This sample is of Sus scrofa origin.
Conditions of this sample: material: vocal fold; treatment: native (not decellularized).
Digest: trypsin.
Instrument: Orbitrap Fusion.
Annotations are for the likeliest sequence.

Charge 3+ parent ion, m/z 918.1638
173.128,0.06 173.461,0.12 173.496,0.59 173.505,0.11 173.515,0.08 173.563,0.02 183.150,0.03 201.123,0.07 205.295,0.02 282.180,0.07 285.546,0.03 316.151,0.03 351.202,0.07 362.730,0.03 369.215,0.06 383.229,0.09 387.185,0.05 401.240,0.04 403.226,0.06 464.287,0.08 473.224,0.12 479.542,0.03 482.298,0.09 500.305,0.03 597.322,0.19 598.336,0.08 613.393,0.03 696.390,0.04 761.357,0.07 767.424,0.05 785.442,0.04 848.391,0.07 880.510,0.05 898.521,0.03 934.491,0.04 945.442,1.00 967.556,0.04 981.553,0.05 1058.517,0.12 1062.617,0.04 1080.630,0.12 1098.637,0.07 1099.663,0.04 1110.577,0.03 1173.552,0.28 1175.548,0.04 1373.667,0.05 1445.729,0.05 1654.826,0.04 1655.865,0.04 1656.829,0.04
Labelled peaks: y3 +VER at 403.23 | y6 +GWD at 761.36 | y7 +S at 848.39 | y8 +P at 945.44 | y8++ at 473.22 | y9 +I at 1058.52 | y10 +D at 1173.55 | y12 +SI at 1373.67 | y15 +PIA at 1654.83 | b2 +SI at 201.12 | b4 +LS at 401.24 | b5 +V at 500.31 | b6 +L at 613.39 | b8 +N(deam)G at 785.44 | b9 +L at 898.52 | b11 +TV at 1098.64 | b4-H2O at 383.23 | b5-H2O at 482.30 | b8-H2O at 767.42 | b9-H2O at 880.51 | b10-H2O at 981.55 | b11-H2O at 1080.63 | a2 at 173.13 | internal-PIA at 282.18 | internal-SID at 316.15 | internal-PIAS at 369.22 | internal-N(deam)GLT at 387.19 | internal-PIASID at 597.32
Call: SILSVLN(deam)GLTVPIASIDIPSGWDVER, 95%
Theoretical neutral mass: 2751.4695 Da
Error: +0.0 ppm
Matched intensity: 64%
Bonds covered: 14 of 25
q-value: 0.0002